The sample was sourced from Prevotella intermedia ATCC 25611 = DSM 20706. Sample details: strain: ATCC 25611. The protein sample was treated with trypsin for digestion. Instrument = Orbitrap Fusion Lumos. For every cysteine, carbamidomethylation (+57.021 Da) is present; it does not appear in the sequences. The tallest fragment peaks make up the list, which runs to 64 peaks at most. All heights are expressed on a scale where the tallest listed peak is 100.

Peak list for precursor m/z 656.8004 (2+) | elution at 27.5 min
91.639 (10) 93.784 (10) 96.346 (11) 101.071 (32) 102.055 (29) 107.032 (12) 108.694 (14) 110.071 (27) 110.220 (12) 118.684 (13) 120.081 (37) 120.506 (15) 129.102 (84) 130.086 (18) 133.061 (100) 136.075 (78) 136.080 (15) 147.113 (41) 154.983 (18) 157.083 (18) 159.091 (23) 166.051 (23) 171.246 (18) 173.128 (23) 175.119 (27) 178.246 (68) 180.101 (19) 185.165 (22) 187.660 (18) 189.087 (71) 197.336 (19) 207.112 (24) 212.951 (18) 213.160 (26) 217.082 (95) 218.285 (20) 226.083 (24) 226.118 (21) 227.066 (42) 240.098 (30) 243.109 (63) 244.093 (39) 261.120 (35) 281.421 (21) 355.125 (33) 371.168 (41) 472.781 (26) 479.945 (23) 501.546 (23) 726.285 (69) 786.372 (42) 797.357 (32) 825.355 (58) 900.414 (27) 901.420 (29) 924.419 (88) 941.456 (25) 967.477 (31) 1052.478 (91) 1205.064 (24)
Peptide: SEEWGHVVQQN
ID confidence: confident
Modifications: none
Molecular formula: C56H81N17O20
Theoretical neutral mass: 1311.5844 Da
Precursor mass error: +1.4 ppm
Bonds covered: 7 of 10
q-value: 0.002
Precursor neutral mass: 1311.586 Da
Assigned peaks: 133.06: y_1 | 217.08: b_2 | 1052.48: b_9 | 924.42: b_8 | 189.09: a_2 | 726.29: b_6 | 243.11: y_2-18 | 825.36: b_7 | 371.17: y_3-18 | 244.09: y_2-17 | 261.12: y_2 | 101.07: immonium Q | 797.36: a_7 | 967.48: y_8 | 102.06: immonium E | 110.07: immonium H | 159.09: immonium W